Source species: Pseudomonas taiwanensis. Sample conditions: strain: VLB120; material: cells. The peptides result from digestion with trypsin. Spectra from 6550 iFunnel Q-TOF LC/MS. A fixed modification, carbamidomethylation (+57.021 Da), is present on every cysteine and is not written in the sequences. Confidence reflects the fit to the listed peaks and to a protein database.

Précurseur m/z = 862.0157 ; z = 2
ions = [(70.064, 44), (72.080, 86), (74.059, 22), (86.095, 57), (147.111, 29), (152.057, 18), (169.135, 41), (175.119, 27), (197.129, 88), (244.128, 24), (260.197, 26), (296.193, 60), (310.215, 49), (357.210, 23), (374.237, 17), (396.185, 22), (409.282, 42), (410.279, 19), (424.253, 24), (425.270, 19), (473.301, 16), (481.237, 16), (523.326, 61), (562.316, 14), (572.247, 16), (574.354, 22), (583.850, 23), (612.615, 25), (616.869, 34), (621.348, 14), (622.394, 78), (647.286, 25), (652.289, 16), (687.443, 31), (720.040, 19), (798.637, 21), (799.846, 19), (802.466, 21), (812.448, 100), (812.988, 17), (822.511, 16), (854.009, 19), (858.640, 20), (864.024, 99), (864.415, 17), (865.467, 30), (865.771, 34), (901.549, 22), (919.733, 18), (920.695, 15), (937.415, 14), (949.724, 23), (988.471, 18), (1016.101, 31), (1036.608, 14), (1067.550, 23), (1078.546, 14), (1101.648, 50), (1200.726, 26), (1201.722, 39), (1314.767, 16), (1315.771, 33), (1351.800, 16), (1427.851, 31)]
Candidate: VPVINVSLVDLTVNLK
Assignment confidence: 98%
Alternative assignments: n/a
Mods: none | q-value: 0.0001 | Source protein: Glyceraldehyde-3-phosphate dehydrogenase (gap, A0ABR6V6I8) | Observed mass: 1722.017 Da | Stretches of unproven order: V1-P2, S7-L8, T12-V13
Peak identities:
70.064,P immonium
72.080,V immonium
74.059,T immonium
86.095,L/I immonium
147.111,y1
169.135,a2
197.129,b2
260.197,y2
296.193,b3
310.215,internal-PVI
357.210,y3-NH3
374.237,y3
409.282,b4
424.253,internal-PVIN
523.326,b5
574.354,y5
622.394,b6
687.443,y6
802.466,y7
822.511,b8
901.549,y8
1036.608,b10
1101.648,y10
1200.726,y11
1314.767,y12
1427.851,y13